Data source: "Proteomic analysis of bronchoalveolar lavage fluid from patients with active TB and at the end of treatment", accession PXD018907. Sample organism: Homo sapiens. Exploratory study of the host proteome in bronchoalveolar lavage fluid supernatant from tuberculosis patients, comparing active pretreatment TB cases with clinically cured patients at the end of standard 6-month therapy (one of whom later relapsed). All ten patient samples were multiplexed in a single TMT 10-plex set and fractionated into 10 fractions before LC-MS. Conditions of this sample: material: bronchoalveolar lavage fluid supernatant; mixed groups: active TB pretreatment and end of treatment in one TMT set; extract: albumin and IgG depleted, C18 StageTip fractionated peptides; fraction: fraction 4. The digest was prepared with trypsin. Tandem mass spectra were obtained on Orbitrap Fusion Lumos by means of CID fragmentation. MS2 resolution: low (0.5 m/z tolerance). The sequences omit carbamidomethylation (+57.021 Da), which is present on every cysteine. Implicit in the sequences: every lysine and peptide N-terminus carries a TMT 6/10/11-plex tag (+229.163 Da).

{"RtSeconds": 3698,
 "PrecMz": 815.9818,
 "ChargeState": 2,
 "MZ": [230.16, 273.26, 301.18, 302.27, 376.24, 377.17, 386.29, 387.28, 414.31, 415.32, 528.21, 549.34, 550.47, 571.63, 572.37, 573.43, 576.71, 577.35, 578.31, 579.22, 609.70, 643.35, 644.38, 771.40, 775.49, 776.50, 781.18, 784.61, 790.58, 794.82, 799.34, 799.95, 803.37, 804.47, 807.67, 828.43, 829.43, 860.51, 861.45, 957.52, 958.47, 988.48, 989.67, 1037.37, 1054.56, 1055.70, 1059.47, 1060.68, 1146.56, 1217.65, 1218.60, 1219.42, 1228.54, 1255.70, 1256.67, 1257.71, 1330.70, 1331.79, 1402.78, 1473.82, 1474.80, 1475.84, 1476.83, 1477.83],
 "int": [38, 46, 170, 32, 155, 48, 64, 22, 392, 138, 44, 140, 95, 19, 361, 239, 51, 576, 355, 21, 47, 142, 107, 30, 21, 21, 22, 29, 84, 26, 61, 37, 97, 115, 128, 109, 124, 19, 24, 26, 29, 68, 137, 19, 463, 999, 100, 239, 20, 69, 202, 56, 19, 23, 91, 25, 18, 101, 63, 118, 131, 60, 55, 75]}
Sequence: ALYPEGQAPVK, probability 0.99
Molecular formula: C70[13C]8H125N15[15N]2O20; Theoretical neutral mass: 1629.9496 Da; Error: -0.3 ppm; Share of listed intensity explained: 44%; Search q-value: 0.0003; Protein match: Transgelin-2 (TAGLN2, P37802); Protein's organism: Homo sapiens; Precursor neutral mass: 1629.949 Da; Peptide ends: one end was not made by the enzyme
Marked peaks: a(1) at 273.26, b(1) at 301.18, y(1) at 376.24, y(1) iso1 at 377.17, a(2) at 386.29, b(2) at 414.31, b(2) iso1 at 415.32, a(3) at 549.34, y(3) at 572.37, b(3) at 577.35, y(4) at 643.35, y(5) at 771.40, a(5) at 775.49, b(5) at 803.37, y(6) at 828.43, b(6) at 860.51, y(7) at 957.52, b(7) at 988.48, y(8) at 1054.56, b(8) at 1059.47, y(9) at 1217.65, b(10) at 1255.70, y(10) at 1330.70